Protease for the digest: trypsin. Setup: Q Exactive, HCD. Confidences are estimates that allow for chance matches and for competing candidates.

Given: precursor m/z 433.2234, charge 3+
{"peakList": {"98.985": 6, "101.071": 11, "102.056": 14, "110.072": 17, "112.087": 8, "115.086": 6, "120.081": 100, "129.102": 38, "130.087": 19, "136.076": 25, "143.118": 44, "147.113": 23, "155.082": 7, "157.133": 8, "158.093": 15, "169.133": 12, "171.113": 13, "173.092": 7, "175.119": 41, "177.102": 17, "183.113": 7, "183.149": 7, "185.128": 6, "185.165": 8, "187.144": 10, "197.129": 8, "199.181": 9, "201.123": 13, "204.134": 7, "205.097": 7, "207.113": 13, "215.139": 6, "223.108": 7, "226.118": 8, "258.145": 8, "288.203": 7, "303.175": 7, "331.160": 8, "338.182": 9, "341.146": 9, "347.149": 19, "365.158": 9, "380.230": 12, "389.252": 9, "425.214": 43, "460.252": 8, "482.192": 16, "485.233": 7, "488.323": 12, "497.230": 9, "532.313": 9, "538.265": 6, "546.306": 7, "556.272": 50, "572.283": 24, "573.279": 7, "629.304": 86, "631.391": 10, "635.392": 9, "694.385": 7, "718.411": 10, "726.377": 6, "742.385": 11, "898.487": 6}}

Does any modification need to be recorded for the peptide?
Negative.

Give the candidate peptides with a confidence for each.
{"SKDPGALGFSYR": "very high, 99%"}

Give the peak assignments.
175.12  y1
338.18  y2
425.21  y3
572.28  y4
629.30  y5
742.39  y6
331.16  b3
485.23  b5
556.27  b6
726.38  b8
158.09  y1-NH3
538.27  b6-H2O
143.12  int. LG-CO
155.08  int. PG
157.13  int. AL-CO
171.11  int. LG
177.10  int. GF-CO
185.13  int. AL
205.10  int. GF
226.12  int. PGA
341.15  int. DPGA
112.09  Imm-R-NH3
120.08  Imm-F
136.08  Imm-Y
573.28  y4 isotope

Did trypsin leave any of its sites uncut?
The number of missed sites is 1: after K2.

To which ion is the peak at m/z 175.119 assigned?
The m/z 175.119 peak is y1, meaning the last residue (R), charge 1+.

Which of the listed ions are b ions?
b3, b5, b6 and b8.